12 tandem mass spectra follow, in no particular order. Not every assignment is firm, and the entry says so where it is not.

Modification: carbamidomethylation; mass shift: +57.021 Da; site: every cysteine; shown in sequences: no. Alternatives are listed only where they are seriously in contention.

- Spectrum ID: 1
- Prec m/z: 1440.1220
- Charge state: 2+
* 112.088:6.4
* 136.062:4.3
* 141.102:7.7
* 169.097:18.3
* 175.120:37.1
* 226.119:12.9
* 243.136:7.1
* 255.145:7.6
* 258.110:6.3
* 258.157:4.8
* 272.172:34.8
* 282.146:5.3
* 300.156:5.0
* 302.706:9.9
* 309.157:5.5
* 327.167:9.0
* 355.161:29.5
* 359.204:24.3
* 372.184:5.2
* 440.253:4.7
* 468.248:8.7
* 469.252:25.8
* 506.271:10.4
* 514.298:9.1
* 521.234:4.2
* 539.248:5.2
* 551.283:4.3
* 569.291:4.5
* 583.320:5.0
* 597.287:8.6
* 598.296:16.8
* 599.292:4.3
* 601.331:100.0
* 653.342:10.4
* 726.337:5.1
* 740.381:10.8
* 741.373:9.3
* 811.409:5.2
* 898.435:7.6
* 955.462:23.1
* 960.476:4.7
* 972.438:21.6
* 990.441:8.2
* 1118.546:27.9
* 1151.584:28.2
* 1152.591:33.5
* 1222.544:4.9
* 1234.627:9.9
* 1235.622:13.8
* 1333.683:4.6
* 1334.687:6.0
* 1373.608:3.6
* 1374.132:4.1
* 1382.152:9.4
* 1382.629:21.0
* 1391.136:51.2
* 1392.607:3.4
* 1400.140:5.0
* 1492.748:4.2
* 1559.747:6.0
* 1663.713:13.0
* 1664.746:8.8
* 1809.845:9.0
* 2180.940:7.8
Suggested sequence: RTQT[+79.9663]EATSDSYPGTADASPFDSPLER (65%); or RT[+79.9663]QTEATSDSYPGTADASPFDSPLER (10%); or RTQTEATS[+79.9663]DSYPGTADASPFDSPLER (5%)
The site of the modification is ambiguous.
Peak identities (first sequence):
mz,ion
112.088,Imm-R-NH3
175.120,y1
243.136,LE internal
258.110,ADA internal
258.157,b2
327.167,PGTA internal
469.252,b4-H3PO4
514.298,y4
583.320,y5-H2O
598.296,b5-H3PO4
601.331,y5
960.476,y8
972.438,b9-H3PO4
1118.546,y10
1222.544,b11-H3PO4
1391.136,prec-H3PO4++
1559.747,y15
1663.713,b16-H3PO4
1809.845,y17
2180.940,b21-H3PO4

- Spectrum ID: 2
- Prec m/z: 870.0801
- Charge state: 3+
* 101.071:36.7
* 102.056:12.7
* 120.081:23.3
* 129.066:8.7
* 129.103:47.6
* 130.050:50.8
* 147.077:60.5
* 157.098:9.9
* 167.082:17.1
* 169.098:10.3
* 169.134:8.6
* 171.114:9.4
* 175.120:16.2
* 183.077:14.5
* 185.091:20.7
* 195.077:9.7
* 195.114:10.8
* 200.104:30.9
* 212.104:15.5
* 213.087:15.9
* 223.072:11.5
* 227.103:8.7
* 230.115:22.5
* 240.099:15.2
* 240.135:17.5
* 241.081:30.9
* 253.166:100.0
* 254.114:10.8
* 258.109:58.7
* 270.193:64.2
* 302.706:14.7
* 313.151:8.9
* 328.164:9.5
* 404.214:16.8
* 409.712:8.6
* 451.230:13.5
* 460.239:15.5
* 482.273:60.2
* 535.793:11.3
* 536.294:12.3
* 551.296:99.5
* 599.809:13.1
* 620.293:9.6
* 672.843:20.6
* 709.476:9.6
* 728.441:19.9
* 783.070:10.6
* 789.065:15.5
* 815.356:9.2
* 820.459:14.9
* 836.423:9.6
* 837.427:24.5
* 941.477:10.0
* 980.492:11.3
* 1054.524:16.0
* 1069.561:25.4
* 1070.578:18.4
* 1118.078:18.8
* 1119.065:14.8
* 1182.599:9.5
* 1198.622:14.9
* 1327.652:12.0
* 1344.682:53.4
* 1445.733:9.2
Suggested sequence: IRPDS[+79.9663]PSTTQTPSSTRPVSEKEQ (90%)
Peak identities:
mz,ion
101.071,Imm-Q
102.056,Imm-E
129.066,y1-H2O
130.050,y1-NH3
147.077,y1
157.098,PS-CO internal
167.082,PS-H2O internal
175.120,b3-H2O++
185.091,PS internal
212.104,TQ-H2O internal
213.087,PD internal
230.115,TQ internal
253.166,b2-NH3
258.109,y2-H2O
270.193,b2
404.214,y3
482.273,b4
551.296,b5-H3PO4
620.293,y5
672.843,y12++
815.356,b7-H2O
836.423,b8-H3PO4
837.427,prec-H3PO4+++
980.492,y18++
1118.078,b21-H3PO4++
1182.599,b22-H3PO4++
1327.652,y12-NH3
1344.682,y12
1445.733,y13

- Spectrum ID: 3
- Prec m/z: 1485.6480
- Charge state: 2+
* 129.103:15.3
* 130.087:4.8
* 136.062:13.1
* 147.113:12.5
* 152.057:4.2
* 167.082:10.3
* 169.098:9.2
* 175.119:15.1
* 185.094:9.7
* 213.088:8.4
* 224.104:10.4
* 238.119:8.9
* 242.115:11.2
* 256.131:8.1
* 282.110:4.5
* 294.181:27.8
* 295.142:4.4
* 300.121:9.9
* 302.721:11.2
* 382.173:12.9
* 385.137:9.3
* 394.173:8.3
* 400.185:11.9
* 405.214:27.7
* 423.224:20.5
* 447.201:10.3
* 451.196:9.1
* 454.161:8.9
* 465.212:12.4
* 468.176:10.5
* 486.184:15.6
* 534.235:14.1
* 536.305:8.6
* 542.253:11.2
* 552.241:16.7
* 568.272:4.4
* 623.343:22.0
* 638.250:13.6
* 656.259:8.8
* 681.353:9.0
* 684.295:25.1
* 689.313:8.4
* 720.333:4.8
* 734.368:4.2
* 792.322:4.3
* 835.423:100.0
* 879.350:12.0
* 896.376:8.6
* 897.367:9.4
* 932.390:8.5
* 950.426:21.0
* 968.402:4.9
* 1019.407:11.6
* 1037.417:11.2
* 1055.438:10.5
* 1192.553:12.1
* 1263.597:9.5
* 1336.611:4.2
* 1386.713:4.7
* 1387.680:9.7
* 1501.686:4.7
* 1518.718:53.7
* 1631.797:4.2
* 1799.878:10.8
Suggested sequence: EDSATTSPGSAS[+79.9663]PALPSAANQDPDSIEFK (35%); or EDSATTS[+79.9663]PGSASPALPSAANQDPDSIEFK (30%); or EDSATTSPGS[+79.9663]ASPALPSAANQDPDSIEFK (10%)
The site of the modification is ambiguous.
Peak identities (first sequence):
mz,ion
129.103,y1-H2O
130.087,y1-NH3
147.113,y1
167.082,SP-H2O internal
169.098,PA internal
185.094,SP internal
213.088,DP internal
224.104,SPG-H2O internal
238.119,PSA-H2O internal
242.115,SPG internal
256.131,PSA internal
282.110,PDS-H2O internal
294.181,y2
300.121,PDS internal
385.137,b4-H2O
405.214,y3-H2O
423.224,y3
486.184,b5-H2O
536.305,y4
623.343,y5
689.313,PDSIEF internal
835.423,y7
1192.553,y10
1263.597,y11
1501.686,y14-NH3
1518.718,y14
1631.797,y15
1799.878,y17

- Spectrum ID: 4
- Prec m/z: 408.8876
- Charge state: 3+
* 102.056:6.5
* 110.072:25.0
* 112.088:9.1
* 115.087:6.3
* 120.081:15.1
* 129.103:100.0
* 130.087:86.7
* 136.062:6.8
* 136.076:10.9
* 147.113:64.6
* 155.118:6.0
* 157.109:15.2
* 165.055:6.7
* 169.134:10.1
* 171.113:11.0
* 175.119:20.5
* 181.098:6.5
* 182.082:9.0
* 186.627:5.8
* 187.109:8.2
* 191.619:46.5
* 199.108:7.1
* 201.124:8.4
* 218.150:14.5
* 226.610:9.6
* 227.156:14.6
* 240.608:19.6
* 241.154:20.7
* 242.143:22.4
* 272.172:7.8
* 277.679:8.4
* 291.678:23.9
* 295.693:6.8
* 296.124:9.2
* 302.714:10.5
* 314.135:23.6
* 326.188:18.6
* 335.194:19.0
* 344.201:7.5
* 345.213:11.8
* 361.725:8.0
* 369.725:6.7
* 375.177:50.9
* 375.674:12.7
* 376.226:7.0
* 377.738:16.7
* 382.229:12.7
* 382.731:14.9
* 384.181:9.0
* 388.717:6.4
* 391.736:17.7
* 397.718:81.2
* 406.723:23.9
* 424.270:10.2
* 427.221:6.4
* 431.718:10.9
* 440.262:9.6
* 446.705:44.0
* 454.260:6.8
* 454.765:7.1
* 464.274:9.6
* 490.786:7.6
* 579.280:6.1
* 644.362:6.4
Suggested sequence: RRTS[+79.9663]VSLPTK (70%); or RRT[+79.9663]SVSLPTK (25%)
The site of the modification is ambiguous.
Peak identities (first sequence):
mz,ion
112.088,Imm-R-NH3
129.103,y1-H2O
130.087,y1-NH3
147.113,y1
157.109,b2++
242.143,b4-H3PO4++
291.678,b5-H3PO4++
335.194,b6-H3PO4++
345.213,y3
375.177,b6-H2O++
375.674,b6-NH3++
376.226,prec-H3PO4+++
384.181,b6++
391.736,b7-H3PO4++
431.718,b7-H2O++
440.262,b8-H3PO4++
490.786,b9-H3PO4++

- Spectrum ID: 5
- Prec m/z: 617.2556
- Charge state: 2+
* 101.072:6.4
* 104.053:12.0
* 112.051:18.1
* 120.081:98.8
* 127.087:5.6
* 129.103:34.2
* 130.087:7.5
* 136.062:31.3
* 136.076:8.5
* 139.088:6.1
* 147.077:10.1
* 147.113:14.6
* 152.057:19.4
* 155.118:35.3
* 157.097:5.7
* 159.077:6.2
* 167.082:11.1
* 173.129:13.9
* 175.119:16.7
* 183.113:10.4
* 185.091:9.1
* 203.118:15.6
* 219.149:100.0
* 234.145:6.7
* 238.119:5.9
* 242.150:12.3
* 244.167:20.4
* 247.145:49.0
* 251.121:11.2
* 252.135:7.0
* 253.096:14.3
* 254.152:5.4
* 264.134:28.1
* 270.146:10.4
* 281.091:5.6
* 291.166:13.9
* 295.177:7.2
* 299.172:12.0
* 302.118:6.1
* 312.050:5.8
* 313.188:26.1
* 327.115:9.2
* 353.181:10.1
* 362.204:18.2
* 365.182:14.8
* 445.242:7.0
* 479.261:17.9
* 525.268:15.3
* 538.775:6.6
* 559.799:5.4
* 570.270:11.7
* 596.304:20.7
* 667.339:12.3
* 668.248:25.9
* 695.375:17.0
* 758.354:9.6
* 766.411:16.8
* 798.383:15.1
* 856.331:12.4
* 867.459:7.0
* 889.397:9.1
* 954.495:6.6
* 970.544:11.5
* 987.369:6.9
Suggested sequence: VFMSTPCS[+79.9663]PK (99%)
Peak identities:
mz,ion
104.053,Imm-M
120.081,Imm-F
129.103,y1-H2O
130.087,y1-NH3
147.113,y1
219.149,a2
244.167,y2
247.145,b2
313.188,y3-H3PO4
570.270,y5-H3PO4
668.248,y5
758.354,y7-H3PO4
856.331,y7
889.397,y8-H3PO4
987.369,y8

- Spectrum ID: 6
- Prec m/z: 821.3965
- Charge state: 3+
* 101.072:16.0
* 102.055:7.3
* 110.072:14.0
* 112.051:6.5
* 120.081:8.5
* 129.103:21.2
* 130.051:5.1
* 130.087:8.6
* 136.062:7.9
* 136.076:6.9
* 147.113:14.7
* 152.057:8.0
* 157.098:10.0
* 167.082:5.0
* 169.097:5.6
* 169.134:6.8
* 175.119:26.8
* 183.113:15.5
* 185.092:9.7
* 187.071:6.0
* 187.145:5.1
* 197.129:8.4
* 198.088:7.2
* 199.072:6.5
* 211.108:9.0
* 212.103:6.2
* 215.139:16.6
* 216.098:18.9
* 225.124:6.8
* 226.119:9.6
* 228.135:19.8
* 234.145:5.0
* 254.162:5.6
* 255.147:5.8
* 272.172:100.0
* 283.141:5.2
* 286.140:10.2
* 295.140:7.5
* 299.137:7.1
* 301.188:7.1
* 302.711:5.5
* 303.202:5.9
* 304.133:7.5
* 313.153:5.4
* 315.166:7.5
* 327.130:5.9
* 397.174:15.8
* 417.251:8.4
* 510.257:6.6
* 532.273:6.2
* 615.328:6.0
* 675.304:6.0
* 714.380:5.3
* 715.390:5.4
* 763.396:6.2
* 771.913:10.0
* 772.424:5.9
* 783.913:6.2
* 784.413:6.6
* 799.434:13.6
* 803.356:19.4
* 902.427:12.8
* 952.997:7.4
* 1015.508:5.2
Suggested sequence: LNSQTIGVM[+15.9949]ITAS[+79.9663]HNPAVDNGVK (60%); or LNSQTIGVM[+15.9949]IT[+79.9663]ASHNPAVDNGVK (25%)
The site of the modification is ambiguous.
Peak identities (first sequence):
mz,ion
101.072,Imm-Q
110.072,Imm-H
129.103,y1-H2O
130.087,y1-NH3
147.113,y1
211.108,b2-NH3
228.135,b2
303.202,y3
315.166,b3
417.251,y4
532.273,y5
714.380,b7
799.434,y8

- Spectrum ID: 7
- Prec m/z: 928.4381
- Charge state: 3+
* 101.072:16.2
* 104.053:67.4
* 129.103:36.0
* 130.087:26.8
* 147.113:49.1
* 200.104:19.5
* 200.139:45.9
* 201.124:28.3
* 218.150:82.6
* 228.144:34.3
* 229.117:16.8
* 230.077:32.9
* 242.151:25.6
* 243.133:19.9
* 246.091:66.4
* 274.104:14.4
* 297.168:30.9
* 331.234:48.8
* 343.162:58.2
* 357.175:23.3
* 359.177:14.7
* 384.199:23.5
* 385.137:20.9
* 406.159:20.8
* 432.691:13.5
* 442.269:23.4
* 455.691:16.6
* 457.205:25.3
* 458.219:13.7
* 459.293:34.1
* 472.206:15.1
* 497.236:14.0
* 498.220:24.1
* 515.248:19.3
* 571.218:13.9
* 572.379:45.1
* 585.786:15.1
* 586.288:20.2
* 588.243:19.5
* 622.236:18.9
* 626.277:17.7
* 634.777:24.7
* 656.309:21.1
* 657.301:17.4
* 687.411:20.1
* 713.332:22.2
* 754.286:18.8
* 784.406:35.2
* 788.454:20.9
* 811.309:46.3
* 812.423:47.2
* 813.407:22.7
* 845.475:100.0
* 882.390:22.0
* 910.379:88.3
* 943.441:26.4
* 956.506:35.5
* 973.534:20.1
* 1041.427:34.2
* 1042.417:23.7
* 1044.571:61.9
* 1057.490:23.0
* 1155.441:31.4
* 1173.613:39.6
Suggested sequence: RAS[+79.9663]SSANGVMNINDLEAQGTDLQIAK (60%); or RASS[+79.9663]SANGVMNINDLEAQGTDLQIAK (25%); or RASSS[+79.9663]ANGVMNINDLEAQGTDLQIAK (10%)
The site of the modification is ambiguous.
Peak identities (first sequence):
mz,ion
101.072,Imm-Q
104.053,Imm-M
129.103,y1-H2O
130.087,y1-NH3
147.113,y1
200.104,AQ internal
200.139,y2-H2O
201.124,y2-NH3
218.150,y2
228.144,b2
229.117,DL internal
230.077,ND internal
242.151,LQ internal
243.133,LE internal
246.091,MN internal
274.104,GTD internal
297.168,b3-H3PO4
331.234,y3
343.162,IND internal
357.175,DLQ internal
359.177,MNI internal
384.199,b4-H3PO4
406.159,b8++
442.269,y4-NH3
455.691,b9++
457.205,NIND internal
459.293,y4
472.206,NDLE internal
572.379,y5
585.786,b12-H3PO4++
586.288,b12-H3PO4++ M+1
622.236,b6-H2O
634.777,b12++
656.309,b7-H3PO4
687.411,y6
713.332,b8-H3PO4
754.286,b7
788.454,y7
811.309,b8
845.475,y8
882.390,a9
910.379,b9
943.441,b10-H3PO4
956.506,y9-NH3
973.534,y9
1041.427,b10
1044.571,y10
1057.490,b11-H3PO4
1173.613,y11

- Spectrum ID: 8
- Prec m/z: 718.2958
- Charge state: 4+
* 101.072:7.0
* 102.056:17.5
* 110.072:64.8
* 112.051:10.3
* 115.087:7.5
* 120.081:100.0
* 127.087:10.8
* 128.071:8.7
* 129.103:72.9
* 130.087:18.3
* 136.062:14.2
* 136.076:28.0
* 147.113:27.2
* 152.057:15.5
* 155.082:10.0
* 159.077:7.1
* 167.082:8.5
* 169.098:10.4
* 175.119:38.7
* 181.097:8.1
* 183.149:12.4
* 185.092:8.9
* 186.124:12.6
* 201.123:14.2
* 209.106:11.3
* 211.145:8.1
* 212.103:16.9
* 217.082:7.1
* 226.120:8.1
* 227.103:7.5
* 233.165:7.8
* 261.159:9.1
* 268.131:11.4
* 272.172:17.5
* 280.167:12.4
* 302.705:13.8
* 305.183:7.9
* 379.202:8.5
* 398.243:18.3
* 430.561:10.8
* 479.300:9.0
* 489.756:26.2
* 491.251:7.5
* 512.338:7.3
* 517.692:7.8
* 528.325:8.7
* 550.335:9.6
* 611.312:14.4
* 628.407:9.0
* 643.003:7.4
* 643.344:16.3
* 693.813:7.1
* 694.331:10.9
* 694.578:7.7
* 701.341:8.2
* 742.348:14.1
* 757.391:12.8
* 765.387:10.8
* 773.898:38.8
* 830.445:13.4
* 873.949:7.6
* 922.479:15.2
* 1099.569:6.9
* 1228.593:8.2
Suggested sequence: ERSPDDY[+79.9663]HYSGPPGSTGDDGGDKQPR (30%); or ERS[+79.9663]PDDYHYSGPPGSTGDDGGDKQPR (25%); or ERSPDDYHY[+79.9663]SGPPGSTGDDGGDKQPR (20%); or ERSPDDYHYS[+79.9663]GPPGSTGDDGGDKQPR (10%)
The site of the modification is ambiguous.
Peak identities (first sequence):
mz,ion
101.072,Imm-Q
102.056,a1
110.072,Imm-H
136.076,Imm-Y
175.119,y1
272.172,y2
379.202,y7++
528.325,y4
643.344,y5
693.813,y14++
742.348,y15++
757.391,y7

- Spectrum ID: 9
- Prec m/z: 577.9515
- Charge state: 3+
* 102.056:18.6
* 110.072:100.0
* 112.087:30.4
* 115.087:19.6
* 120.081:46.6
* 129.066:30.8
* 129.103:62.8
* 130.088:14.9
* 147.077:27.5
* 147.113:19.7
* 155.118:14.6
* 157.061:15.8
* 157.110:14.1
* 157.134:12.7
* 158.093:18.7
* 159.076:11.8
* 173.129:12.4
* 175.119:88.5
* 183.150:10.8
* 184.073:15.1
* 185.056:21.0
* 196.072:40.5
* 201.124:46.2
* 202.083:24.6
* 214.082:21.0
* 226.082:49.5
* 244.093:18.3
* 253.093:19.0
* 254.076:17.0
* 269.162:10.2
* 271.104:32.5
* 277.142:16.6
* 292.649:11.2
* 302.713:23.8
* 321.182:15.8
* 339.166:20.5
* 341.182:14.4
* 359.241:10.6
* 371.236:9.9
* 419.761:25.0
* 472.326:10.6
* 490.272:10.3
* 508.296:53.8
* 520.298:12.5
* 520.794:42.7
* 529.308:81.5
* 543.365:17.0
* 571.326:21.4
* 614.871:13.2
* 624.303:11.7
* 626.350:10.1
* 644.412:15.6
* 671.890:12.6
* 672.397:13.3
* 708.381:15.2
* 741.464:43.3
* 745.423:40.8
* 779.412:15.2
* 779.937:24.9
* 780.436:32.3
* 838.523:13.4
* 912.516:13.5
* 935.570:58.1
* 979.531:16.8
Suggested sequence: SNS[+79.9663]ISALSLAHHLSSK (75%); or SNSIS[+79.9663]ALSLAHHLSSK (15%)
The site of the modification is ambiguous.
Peak identities (first sequence):
mz,ion
110.072,Imm-H
129.103,y1-H2O
130.088,y1-NH3
147.113,y1
184.073,b2-H2O
185.056,b2-NH3
202.083,b2
271.104,b3-H3PO4
321.182,y3
490.272,y9++
571.326,y5
708.381,y6
779.412,y7
979.531,y9

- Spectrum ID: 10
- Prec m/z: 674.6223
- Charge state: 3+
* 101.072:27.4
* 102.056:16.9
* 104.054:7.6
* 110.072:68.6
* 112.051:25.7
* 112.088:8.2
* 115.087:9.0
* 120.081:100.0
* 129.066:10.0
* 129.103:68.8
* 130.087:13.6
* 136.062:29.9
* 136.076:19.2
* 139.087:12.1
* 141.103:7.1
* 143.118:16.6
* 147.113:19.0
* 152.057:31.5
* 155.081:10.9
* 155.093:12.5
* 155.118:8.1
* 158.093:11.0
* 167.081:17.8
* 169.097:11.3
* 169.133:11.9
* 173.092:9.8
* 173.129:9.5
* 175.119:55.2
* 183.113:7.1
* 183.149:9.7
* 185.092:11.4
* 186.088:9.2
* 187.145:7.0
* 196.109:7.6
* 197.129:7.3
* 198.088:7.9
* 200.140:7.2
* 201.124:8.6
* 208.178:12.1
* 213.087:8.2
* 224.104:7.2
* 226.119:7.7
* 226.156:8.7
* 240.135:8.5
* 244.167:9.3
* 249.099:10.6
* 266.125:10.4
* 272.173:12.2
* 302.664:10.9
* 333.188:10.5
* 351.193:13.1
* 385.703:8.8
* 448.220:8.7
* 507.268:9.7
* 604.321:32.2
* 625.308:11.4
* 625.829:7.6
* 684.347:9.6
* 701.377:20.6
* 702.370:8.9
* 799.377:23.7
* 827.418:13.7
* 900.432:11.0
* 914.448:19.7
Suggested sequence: HSISFTS[+79.9663]GLSGS[+79.9663]PPGAGFR (25%); or HS[+79.9663]ISFTSGLSGS[+79.9663]PPGAGFR (20%); or HSIS[+79.9663]FTSGLSGS[+79.9663]PPGAGFR (20%); or HSISFT[+79.9663]SGLSGS[+79.9663]PPGAGFR (15%)
The site of the modification is ambiguous.
Peak identities (first sequence):
mz,ion
110.072,Imm-H
112.088,Imm-R-NH3
120.081,Imm-F
158.093,y1-NH3
175.119,y1
186.088,GAG internal
226.119,PGA internal
302.664,y6++
351.193,y7++
385.703,y8-H3PO4++
507.268,y5
604.321,y6
684.347,y7-NH3
701.377,y7
799.377,b8-H3PO4
827.418,y9-H3PO4
914.448,y10-H3PO4

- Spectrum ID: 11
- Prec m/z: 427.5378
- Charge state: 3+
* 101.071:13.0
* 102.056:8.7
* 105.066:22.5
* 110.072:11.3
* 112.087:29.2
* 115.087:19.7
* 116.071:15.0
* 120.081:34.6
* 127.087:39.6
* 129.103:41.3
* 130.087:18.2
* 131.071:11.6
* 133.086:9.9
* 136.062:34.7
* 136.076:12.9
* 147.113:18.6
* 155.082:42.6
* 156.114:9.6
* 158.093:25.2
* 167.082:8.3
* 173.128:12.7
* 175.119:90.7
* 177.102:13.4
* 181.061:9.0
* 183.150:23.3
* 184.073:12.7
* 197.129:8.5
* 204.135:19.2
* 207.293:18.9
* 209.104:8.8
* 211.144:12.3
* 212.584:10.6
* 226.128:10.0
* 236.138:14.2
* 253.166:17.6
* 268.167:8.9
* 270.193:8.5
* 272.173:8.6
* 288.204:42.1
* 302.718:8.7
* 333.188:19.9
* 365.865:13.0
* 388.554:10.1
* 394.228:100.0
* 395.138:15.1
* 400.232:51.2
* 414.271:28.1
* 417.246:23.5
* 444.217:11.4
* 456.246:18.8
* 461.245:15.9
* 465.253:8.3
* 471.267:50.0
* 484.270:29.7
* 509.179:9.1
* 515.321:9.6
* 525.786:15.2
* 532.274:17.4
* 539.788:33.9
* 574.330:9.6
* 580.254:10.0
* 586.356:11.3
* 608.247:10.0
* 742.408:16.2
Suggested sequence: SQS[+79.9663]RPLDELR (85%); or S[+79.9663]QSRPLDELR (15%)
The site of the modification is ambiguous.
Peak identities (first sequence):
mz,ion
101.071,Imm-Q
102.056,Imm-E
112.087,Imm-R-NH3
158.093,y1-NH3
175.119,y1
270.193,y2-H2O
288.204,y2
417.246,y3
484.270,y8-H3PO4++
532.274,y4
742.408,y6

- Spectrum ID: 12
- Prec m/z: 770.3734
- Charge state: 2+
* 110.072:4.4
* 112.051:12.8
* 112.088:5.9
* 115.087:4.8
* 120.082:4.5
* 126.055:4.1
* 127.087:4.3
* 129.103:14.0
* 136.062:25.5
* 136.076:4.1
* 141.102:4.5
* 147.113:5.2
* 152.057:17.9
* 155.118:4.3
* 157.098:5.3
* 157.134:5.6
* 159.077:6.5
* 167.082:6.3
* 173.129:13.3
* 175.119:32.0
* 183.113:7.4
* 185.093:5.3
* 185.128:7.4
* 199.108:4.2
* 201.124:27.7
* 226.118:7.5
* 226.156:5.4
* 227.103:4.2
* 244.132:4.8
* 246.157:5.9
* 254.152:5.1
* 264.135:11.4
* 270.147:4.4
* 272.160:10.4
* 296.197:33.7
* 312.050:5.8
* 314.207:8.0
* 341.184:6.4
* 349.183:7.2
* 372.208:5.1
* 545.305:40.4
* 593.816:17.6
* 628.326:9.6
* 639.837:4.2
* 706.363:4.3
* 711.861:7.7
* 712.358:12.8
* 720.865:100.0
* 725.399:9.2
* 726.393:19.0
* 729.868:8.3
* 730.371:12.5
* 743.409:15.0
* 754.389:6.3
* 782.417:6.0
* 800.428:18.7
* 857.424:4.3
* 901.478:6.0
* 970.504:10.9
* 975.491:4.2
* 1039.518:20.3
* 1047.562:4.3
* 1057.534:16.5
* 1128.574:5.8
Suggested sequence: LSLASS[+79.9663]TGPTPTTAR (80%); or LSLAS[+79.9663]STGPTPTTAR (15%)
The site of the modification is ambiguous.
Peak identities (first sequence):
mz,ion
112.088,Imm-R-NH3
173.129,a2
175.119,y1
183.113,b2-H2O
201.124,b2
246.157,y2
254.152,SLA-H2O internal
272.160,SLA internal
296.197,b3-H2O
314.207,b3
372.208,y7++
545.305,y5
725.399,y7-H2O
743.409,y7
782.417,y8-H2O
800.428,y8
901.478,y9
970.504,y10-H3PO4
1057.534,y11-H3PO4
1128.574,y12-H3PO4

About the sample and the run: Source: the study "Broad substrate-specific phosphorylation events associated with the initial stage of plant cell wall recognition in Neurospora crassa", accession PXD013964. Sample from Neurospora crassa. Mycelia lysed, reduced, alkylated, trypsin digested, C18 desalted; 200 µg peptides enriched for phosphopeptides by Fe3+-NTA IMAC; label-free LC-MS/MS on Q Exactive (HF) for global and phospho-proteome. Enzyme: trypsin.